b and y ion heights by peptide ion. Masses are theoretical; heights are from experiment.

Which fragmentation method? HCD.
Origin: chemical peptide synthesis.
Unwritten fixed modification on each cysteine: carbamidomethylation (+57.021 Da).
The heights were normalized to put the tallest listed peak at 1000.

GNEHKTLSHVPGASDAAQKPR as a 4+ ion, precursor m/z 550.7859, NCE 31
272.172	85 <y2>;
300.185	21 <y5++>;
335.703	81 <y6++>;
366.528	111 <y11+++>;
400.267	42 <y3>;
438.173	39 <b4>;
472.251	28 <y9++>;
500.762	75 <y10++>;
502.749	230 <b9++>;
528.325	93 <y4>;
549.289	1000 <y11++>;
552.283	315 <b10++>;
598.823	40 <y12++>;
599.362	79 <y5>;
670.399	64 <y6>;
765.868	40 <b15++>;
785.426	44 <y7>;
801.387	49 <b16++>;
872.458	45 <y8>;
943.496	25 <y9>;
1000.517	48 <y10>;
1004.491	34 <b9>;
1103.559	46 <b10>

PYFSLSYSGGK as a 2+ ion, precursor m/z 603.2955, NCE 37
147.113	123 <y1>;
204.134	192 <y2>;
261.123	979 <b2>;
261.156	482 <y3>;
348.188	1000 <y4>;
408.192	106 <b3>;
495.224	64 <b4>;
511.251	517 <y5>;
598.283	768 <y6>;
695.340	7 <b6>;
711.367	301 <y7>;
798.399	650 <y8>;
945.468	756 <y9>;
1108.531	271 <y10>

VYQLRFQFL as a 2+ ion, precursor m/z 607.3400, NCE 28
132.102	122 <y1>;
263.139	186 <b2>;
279.170	330 <y2>;
391.198	146 <b3>;
468.259	82 <b7++>;
476.274	68 <y7++>;
541.793	62 <b8++>;
557.806	51 <y8++>;
660.383	147 <b5>;
710.398	203 <y5>;
807.451	75 <b6>;
823.482	353 <y6>;
935.510	551 <b7>;
951.541	1000 <y7>;
1082.578	120 <b8>;
1114.604	172 <y8>

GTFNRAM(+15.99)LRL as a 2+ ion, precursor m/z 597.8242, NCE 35
132.102	350 <y1>;
159.076	628 <b2>;
288.203	448 <y2>;
401.287	550 <y3>;
532.277	1000 <b9++>;
576.289	814 <b5>;
647.326	381 <b6>;
794.361	362 <b7>;
907.445	458 <b8>

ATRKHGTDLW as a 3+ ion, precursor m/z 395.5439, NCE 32
173.092	36 <b2>;
205.097	347 <y1>;
297.677	35 <b5++>;
326.188	45 <b6++>;
329.193	109 <b3>;
376.712	171 <b7++>;
434.225	1000 <b8++>;
457.288	153 <b4>;
490.767	322 <b9++>;
594.347	70 <b5>;
651.369	58 <b6>;
752.416	41 <b7>;
867.443	126 <b8>

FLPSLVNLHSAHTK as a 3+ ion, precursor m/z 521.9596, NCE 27
147.113	6 <y1>;
248.160	20 <y2>;
261.160	126 <b2>;
340.677	5 <y6++>;
385.219	10 <y3>;
454.241	6 <y8++>;
456.257	7 <y4>;
503.775	18 <y9++>;
511.295	10 <b9++>;
543.289	38 <y5>;
560.317	58 <y10++>;
603.833	112 <y11++>;
652.359	1000 <y12++>;
680.347	37 <y6>;
708.902	10 <y13++>;
793.432	15 <y7>;
907.474	44 <y8>;
1006.543	21 <y9>;
1119.627	4 <y10>;
1206.659	4 <y11>

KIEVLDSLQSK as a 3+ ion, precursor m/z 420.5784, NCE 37
147.113	989 <y1>;
234.145	815 <y2>;
242.186	148 <b2>;
362.203	451 <y3>;
371.229	476 <b3>;
470.297	1000 <b4>;
475.287	368 <y4>;
562.320	495 <y5>;
583.381	210 <b5>;
677.346	437 <y6>;
698.408	117 <b6>

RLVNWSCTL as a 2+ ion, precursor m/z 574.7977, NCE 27
132.102	737 <y1>;
233.150	674 <y2>;
369.261	195 <b3>;
393.180	233 <y3>;
483.304	394 <b4>;
669.383	662 <b5>;
756.415	1000 <b6>;
916.446	832 <b7>;
1017.493	336 <b8>